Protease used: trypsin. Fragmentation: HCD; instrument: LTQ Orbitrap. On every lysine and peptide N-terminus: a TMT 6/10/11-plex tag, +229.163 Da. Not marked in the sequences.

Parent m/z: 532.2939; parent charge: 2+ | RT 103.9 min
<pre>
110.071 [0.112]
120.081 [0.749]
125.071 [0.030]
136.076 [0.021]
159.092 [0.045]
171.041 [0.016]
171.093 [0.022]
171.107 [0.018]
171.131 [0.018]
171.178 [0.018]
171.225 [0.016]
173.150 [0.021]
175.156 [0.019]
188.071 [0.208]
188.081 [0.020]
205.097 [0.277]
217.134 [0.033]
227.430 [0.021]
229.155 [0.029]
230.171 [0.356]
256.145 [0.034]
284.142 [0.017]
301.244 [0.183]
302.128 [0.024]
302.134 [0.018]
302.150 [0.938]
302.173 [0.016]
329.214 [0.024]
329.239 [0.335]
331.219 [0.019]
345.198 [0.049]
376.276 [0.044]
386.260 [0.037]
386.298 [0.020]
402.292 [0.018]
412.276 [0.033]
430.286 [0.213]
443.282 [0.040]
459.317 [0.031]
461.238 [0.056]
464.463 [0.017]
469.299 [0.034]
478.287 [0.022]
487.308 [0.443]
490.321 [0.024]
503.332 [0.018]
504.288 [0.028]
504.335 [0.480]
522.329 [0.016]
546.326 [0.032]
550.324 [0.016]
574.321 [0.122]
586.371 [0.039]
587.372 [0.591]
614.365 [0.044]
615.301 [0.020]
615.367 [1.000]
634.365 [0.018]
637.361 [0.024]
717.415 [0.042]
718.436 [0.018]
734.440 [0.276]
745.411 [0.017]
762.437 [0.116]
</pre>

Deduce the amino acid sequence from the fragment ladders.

The precursor ion (m/z 532.2939, charge 2+) has a neutral mass of 1062.573 Da.

The b series goes from the N-terminus, and its starting value is a proton (1.007):
b1 329.239: +328.232 = V with the terminal +229.16
b2 430.286: +101.047 = T
b3 487.308: +57.022 = G
b4 615.367: +128.059 = Q
b5 762.437: +147.070 = F
MH+ minus water minus the last b ion: 283.13 = a gap consistent with P + W

That gives VTGQF<gap 283.13>; these steps do not settle the rest.

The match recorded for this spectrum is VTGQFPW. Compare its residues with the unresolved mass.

Gap 283.13 -> PW (283.132)
Whole peptide: calculated 1062.570 Da, measured 1062.573.

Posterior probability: 98%
Interpreted peaks: {"immonium F": 120.081, "immonium W": 159.092, "y1": 205.097, "intact tag": 230.171, "y2-H2O": 284.142, "a1": 301.244, "y2": 302.150, "b1": 329.239, "a2": 402.292, "b2-H2O": 412.276, "b2": 430.286, "a3": 459.317, "b3-H2O": 469.299, "b3": 487.308, "a4": 587.372, "b4": 615.367, "a5": 734.440, "b5-NH3": 745.411, "b5": 762.437}